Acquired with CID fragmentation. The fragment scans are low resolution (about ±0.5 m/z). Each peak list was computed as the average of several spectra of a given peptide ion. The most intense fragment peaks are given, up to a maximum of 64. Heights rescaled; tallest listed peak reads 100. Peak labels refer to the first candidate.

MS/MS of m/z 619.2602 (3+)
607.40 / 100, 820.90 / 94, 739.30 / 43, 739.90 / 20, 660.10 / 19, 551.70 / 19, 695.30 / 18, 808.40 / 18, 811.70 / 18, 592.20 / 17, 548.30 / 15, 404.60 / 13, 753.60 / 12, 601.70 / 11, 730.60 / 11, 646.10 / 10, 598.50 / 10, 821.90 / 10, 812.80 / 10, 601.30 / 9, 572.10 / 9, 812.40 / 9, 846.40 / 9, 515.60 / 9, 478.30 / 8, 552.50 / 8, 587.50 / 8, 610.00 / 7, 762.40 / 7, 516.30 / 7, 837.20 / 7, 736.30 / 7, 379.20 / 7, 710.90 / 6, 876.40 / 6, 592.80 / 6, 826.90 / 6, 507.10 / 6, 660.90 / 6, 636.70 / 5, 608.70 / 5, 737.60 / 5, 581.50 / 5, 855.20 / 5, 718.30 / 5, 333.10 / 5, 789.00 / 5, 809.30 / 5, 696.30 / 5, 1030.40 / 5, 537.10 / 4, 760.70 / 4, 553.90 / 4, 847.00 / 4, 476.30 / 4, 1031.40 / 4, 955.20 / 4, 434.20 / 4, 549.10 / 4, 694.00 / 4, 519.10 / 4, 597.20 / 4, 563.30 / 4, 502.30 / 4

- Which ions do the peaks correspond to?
  - 333.10: y_3
- 379.20: b_3
- 434.20: y_4
- 478.30: y_8^2
- 537.10: b_5
- 548.30: y_5
- 551.70: y_9^2
- 660.10: y_11^2
- 695.30: y_6
- 696.30: y_6+i
- 710.90: y_12^2
- 736.30: b_7-H2O
- 739.30: y_13^2
- 753.60: b_13-H2O^2
- 808.40: y_7
- 809.30: y_7+i
- 820.90: y_14^2
- 846.40: b_15-H2O^2

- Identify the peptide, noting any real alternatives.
  NTYGTGC[Carbamidomethyl]FM[Oxidation]LM[Oxidation]NTGEK [almost certain]